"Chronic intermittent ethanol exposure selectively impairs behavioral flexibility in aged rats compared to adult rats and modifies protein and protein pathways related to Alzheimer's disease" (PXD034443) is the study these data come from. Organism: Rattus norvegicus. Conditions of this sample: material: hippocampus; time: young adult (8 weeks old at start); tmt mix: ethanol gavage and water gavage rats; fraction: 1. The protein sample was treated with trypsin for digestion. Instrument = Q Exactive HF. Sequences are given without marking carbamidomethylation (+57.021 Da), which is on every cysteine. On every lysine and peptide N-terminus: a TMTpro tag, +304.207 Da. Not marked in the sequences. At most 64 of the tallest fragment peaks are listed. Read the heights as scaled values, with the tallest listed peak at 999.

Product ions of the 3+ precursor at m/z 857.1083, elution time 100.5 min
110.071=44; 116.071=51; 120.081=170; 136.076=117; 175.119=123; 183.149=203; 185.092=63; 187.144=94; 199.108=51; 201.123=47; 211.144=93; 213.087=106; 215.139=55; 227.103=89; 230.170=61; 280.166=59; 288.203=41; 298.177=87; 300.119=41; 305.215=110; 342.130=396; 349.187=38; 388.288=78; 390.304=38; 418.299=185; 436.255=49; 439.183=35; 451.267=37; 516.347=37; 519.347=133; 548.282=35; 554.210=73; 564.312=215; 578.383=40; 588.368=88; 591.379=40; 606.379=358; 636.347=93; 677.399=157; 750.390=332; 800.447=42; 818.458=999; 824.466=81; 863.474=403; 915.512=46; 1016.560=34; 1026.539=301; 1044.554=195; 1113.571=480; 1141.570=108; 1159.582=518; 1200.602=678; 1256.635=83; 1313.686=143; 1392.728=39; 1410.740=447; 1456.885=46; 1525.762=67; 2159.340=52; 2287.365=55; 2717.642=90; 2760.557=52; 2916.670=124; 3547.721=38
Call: LTSPDPEDPLSSYINANYIR
Estimated probability: 99%
Elemental formula: C108[13C]7H178N26[15N]2O38
Theoretical neutral mass: 2568.3032 Da
Intensity explained: 82%
Backbone bonds with an ion: 17 of 19
From protein: Tyrosine-protein phosphatase non-receptor type 5 (Ptpn5, P35234)
Position in protein: 145-164
Annotated peaks:
818.458  b5
1200.602  y10
1159.582  b8
1113.571  y9
1410.740  y12
863.474  y7
342.130  int(DPE)
606.379  b3
750.390  y6
1026.539  y8
183.149  int(PL-CO)
1044.554  b7
418.299  b1
1313.686  y11
519.347  b2
175.119  y1
136.076  Imm-Y
305.215  whole tag
1141.570  b8-H2O
213.087  int(PD)
636.347  y5
211.144  int(PL)
227.103  int(PE)
588.368  b3-H2O
298.177  int(PLS)
1256.635  b9
554.210  int(PDPED)
1525.762  y13
185.092  int(SP)
280.166  int(PLS-H2O)
199.108  int(PE-CO)
201.123  int(LS)
915.512  b6
800.447  b5-H2O
288.203  y2
300.119  int(SPD)
578.383  a3
1392.728  y12-H2O
390.304  a1
451.267  y3
548.282  y4-NH3
439.183  int(PDPE)
1016.560  a7